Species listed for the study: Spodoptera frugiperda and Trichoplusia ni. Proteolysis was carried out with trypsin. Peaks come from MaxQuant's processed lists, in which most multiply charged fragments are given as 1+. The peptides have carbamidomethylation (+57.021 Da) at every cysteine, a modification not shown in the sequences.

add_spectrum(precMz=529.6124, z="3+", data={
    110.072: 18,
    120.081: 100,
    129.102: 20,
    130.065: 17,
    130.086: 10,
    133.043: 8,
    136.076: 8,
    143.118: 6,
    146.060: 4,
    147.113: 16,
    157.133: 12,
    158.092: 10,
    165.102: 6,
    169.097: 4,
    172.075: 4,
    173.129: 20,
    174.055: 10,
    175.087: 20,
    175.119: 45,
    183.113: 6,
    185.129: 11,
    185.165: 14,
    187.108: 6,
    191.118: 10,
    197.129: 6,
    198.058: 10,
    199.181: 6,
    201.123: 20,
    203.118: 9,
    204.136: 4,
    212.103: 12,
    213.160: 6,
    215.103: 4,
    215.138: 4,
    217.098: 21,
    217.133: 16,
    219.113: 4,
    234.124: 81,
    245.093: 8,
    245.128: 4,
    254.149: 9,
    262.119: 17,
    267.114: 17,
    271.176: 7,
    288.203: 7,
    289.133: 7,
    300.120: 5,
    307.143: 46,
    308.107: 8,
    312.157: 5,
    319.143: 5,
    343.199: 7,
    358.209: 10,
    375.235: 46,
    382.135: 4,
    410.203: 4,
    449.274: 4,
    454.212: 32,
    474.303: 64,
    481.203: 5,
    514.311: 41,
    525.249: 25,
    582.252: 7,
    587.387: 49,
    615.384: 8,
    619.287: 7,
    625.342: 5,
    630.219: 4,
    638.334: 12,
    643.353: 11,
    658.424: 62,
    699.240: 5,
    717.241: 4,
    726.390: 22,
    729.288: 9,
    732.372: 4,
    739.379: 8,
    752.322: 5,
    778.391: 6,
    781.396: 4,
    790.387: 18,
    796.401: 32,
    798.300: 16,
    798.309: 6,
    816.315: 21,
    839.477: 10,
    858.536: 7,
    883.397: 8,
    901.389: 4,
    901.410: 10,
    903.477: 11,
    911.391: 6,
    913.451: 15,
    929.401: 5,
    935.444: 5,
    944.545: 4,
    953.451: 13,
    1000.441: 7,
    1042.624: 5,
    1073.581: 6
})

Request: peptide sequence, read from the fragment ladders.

Taking the precursor at m/z 529.6124 with its charge of 3+, we get a neutral mass of 1585.815 Da.

The y series is read from the C-terminus and starts from water plus a proton (19.018):
y1 175.119: +156.101 = R
y2 288.203: +113.084 = L/I
y3 375.235: +87.032 = S
y4 474.303: +99.068 = V
y5 587.387: +113.084 = L/I
y6 658.424: +71.037 = A
y8 858.536: +200.112 = maybe L/I + S, or T + V; order not shown
From the last y ion up to MH+: 728.29 = residues not identified by this step

From a start of one proton (1.007), the b ions read from the N-terminal end:
b2 215.103: +214.096 = maybe D + V; order not shown
b4 481.203: +266.100 = maybe E + H; order not shown
b5 582.252: +101.049 = T
b6 729.288: +147.036 = M(+15.99)
b7 816.315: +87.027 = S
b8 929.401: +113.086 = L/I
b9 1000.441: +71.040 = A

Partial sequence: <gap 214.096><gap 266.100>TM(+15.99)SLALVSLR. Leu and Ile weigh the same, so both are written L.

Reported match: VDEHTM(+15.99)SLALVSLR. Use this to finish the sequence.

Gap 214.096 -> VD (214.095)
Gap 266.100 -> EH (266.102)
Whole peptide: calculated 1585.813 Da, measured 1585.815.

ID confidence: very high
Fragment matches:
  110.072 immonium H
  158.092 y1-NH3
  175.119 y1
  187.108 a2
  215.103 b2
  271.176 y2-NH3
  288.203 y2
  358.209 y3-NH3
  375.235 y3
  382.135 internal-DEH
  474.303 y4
  481.203 b4
  582.252 b5
  587.387 y5
  658.424 y6
  729.288 b6
  752.322 b7-CH4SO
  798.309 b7-H2O
  816.315 b7
  858.536 y8
  901.410 a8
  911.391 b8-H2O
  929.401 b8
  1000.441 b9
  1042.624 y10-CH4SO